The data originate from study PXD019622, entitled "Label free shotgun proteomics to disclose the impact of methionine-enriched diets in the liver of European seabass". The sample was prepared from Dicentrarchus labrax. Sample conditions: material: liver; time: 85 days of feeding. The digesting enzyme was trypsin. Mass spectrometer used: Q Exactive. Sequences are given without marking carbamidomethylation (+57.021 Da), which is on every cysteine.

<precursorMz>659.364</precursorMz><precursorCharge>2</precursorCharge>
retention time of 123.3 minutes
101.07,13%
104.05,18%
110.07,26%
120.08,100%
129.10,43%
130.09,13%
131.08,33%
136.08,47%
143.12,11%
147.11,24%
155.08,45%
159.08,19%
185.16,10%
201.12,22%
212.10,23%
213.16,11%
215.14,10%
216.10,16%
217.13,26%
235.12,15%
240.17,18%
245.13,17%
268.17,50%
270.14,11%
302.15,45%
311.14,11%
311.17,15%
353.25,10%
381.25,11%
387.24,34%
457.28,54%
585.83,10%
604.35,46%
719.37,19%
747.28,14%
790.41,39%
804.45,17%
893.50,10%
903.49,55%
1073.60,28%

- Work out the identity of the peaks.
  120.08: immonium F
129.10: y1-H2O
130.09: y1-NH3
147.11: y1
155.08: internal PG
212.10: internal PN
217.13: a2
245.13: b2
268.17: internal PGI
302.15: b3
311.17: internal PNV
381.25: internal PGIL
457.28: y4
585.83: y11^2
604.35: y5
719.37: y6
790.41: y7
903.49: y8
1073.60: y10

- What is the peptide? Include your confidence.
  FPGILADFPNVK (prob. 99%)